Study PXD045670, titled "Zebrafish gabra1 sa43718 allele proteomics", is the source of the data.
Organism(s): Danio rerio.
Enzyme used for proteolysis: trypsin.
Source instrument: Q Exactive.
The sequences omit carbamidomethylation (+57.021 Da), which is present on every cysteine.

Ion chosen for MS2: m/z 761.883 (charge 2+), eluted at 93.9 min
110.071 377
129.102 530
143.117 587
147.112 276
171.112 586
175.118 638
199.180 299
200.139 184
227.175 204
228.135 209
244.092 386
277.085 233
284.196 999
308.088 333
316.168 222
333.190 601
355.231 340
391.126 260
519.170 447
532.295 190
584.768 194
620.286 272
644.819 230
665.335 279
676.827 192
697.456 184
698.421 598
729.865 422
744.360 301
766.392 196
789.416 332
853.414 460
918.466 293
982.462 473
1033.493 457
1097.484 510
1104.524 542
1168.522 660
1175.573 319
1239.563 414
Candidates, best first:
  GILAADESTGSM(+15.99)AKR 0.99
Formula: C61H107N19O24S; Share of listed intensity explained: 60%; Bonds covered: 9 of 14; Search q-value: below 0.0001; Protein: Fructose-bisphosphate aldolase C-B (aldocb, Q8JH70); Residues: 29-43; Organism: Danio rerio; Order taken from the database: G1-I2, G10-K14
Peak labels: 143.12 [a2], 171.11 [b2], 175.12 [y1], 199.18 [int(IL-CO)], 200.14 [int(AK)], 227.18 [int(IL)], 284.20 [b3], 355.23 [b4], 584.77 [y11++], 620.29 [y12++], 665.34 [y6], 676.83 [y13++], 766.39 [y7], 789.42 [y8-CH4SO], 853.41 [y8], 918.47 [y9-CH4SO], 982.46 [y9], 1033.49 [y10-CH4SO], 1097.48 [y10], 1104.52 [y11-CH4SO], 1168.52 [y11], 1239.56 [y12]